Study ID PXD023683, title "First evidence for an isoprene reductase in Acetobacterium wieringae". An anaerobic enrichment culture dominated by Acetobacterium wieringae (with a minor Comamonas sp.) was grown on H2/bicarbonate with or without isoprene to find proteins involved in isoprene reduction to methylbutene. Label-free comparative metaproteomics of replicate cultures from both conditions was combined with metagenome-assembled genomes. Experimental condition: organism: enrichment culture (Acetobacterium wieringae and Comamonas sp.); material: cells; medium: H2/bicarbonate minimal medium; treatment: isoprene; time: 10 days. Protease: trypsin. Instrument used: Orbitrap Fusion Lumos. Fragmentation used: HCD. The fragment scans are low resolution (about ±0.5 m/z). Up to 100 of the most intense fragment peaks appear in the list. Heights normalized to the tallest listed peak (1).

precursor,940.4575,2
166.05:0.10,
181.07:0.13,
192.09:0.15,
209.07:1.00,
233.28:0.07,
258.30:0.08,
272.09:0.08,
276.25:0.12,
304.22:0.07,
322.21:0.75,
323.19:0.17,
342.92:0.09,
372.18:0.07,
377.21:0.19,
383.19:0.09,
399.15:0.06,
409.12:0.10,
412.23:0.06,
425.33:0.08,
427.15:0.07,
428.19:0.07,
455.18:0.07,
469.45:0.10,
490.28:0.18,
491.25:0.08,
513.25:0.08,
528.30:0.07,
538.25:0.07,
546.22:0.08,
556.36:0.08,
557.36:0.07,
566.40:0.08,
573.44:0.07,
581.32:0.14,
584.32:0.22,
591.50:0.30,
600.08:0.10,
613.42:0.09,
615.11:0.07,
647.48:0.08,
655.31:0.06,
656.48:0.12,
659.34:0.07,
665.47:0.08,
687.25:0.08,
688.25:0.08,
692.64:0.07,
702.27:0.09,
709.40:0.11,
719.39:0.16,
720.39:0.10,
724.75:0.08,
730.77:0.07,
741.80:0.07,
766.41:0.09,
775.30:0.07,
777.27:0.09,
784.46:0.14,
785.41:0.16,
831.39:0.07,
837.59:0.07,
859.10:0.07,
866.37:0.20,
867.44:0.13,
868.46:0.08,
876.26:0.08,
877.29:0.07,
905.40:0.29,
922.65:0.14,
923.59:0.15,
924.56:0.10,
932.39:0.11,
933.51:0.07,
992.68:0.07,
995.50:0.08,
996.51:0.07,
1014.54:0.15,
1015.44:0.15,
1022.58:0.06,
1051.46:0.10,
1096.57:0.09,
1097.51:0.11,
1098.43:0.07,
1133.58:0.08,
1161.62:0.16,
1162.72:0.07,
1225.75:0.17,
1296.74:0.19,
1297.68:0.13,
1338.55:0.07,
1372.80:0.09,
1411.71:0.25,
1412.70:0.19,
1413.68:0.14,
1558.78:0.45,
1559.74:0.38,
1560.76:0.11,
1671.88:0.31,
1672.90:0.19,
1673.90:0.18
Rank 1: AHLFDAETEFQTLTEK
Match confidence: very strong, 99%
Runners-up: none in contention
PTMs: none
Chemical formula: C84H126N20O29
Calculated monoisotopic mass: 1878.9000 Da
Intensity explained: 54%
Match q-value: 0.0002
Fragment ions: 276.25 is y2 | 377.21 is y3 | 490.28 is y4 | 591.50 is y5 | 719.39 is y6 | 866.37 is y7 | 995.50 is y8 | 1096.57 is y9 | 1225.75 is y10 | 613.42 is y10^2 | 1296.74 is y11 | 1411.71 is y12 | 1558.78 is y13 | 1671.88 is y14 | 209.07 is b2 | 322.21 is b3 | 469.45 is b4 | 584.32 is b5 | 655.31 is b6 | 784.46 is b7 | 1014.54 is b9 | 1161.62 is b10 | 581.32 is b10^2 | 573.44 is y5-18 | 304.22 is b3-18 | 566.40 is b5-18 | 766.41 is b7-18 | 1372.80 is b12-18 | 181.07 is a2 | 556.36 is a5 | 1133.58 is a10 | 1162.72 is b10+i | 1297.68 is y11+i | 1412.70 is y12+i | 1559.74 is y13+i | 1672.90 is y14+i